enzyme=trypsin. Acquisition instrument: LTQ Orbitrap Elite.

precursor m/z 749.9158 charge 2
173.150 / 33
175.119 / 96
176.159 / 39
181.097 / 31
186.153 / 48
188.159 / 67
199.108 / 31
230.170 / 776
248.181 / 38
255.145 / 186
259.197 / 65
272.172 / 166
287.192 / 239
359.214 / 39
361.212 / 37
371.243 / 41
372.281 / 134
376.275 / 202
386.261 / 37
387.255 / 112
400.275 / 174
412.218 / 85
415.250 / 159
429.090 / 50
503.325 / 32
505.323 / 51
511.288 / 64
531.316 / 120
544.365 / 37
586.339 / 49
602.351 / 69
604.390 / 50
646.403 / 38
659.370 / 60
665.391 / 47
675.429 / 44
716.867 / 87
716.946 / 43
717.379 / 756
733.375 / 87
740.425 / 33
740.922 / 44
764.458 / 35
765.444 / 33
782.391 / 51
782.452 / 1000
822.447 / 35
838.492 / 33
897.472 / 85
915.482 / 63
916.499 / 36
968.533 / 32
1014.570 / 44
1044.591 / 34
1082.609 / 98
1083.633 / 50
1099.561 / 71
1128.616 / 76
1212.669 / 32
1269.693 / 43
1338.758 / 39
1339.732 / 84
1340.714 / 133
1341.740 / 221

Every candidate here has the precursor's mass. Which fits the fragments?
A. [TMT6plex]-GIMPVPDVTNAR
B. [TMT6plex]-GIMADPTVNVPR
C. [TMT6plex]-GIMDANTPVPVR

Answer: B
Ion matches (b and y): 6 for A, 12 for B and 9 for C.

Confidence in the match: 99%
Interpreted peaks: 782.452 y7, 230.170 intact tag, 717.379 b5, 287.192 b1, 255.145 y2-NH3, 400.275 b2, 272.172 y2, 372.281 a2, 531.316 b3, 175.119 y1, 897.472 y8, 412.218 internal-PTVN, 1099.561 y10, 602.351 b4, 259.197 a1, 511.288 internal-PTVNV, 915.482 b7, 371.243 y3, 503.325 a3, 181.097 internal-PT-H2O, 199.108 internal-PT